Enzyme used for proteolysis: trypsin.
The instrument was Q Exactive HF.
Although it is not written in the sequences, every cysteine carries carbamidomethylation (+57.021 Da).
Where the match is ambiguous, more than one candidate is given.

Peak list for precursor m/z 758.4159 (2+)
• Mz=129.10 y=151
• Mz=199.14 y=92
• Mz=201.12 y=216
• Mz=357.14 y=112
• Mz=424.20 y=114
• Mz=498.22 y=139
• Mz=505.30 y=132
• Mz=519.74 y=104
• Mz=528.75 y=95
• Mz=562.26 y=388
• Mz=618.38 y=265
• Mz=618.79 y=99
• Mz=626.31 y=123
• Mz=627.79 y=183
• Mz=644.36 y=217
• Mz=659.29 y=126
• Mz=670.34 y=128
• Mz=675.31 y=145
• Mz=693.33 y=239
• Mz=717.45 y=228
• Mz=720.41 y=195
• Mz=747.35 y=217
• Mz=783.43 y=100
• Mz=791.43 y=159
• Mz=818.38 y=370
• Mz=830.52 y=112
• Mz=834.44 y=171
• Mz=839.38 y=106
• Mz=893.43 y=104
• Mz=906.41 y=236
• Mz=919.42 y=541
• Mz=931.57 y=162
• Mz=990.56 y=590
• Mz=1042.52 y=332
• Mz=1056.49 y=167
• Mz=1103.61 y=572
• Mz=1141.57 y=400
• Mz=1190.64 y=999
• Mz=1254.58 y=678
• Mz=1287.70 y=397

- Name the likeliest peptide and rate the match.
  1. EVPSGDTLVISATVK: firm

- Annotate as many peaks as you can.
  y5+ (505.30), y6+ (618.38), y7+ (717.45), y8+ (830.52), y9+ (931.57), y11+ (1103.61), y12+ (1190.64), y13+ (1287.70), y13++ (644.36), y1-H2O+ (129.10), a2+ (201.12), int(PSGD) (357.14)

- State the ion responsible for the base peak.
  Peak m/z 1190.64 -> y12+: the last 12 residues (SGDTLVISATVK), charge 1+.